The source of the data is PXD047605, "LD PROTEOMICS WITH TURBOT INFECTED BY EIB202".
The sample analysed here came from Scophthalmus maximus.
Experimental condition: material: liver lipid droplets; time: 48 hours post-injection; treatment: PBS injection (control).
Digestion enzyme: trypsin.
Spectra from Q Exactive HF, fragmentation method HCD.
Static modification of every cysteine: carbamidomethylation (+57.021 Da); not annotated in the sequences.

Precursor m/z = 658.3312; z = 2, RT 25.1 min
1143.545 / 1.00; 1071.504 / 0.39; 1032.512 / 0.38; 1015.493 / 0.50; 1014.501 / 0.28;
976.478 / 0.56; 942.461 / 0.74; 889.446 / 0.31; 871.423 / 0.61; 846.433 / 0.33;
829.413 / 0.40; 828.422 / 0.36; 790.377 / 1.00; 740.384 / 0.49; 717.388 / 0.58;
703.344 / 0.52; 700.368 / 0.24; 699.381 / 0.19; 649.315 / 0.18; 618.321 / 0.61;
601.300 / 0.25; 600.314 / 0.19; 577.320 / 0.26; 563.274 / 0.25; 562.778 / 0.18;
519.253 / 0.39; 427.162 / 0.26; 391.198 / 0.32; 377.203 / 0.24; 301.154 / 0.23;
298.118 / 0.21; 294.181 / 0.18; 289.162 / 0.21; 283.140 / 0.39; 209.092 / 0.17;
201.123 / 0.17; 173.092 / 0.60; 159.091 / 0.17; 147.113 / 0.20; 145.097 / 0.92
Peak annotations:
ion	m/z
y1+ +K	147.113
y6+	703.344
y7+ +S	790.377
y8+ +V	889.446
y9+ +S	976.478
y2-NH3+	201.123
b2-H2O+	209.092
Top hit: EPISVSPEQMAK 90%
Modified residues: none; Calculated monoisotopic mass: 1314.6490 Da; Error: -0.8 ppm; Share of listed intensity explained: 19%; Backbone bonds with an ion: 5 of 11; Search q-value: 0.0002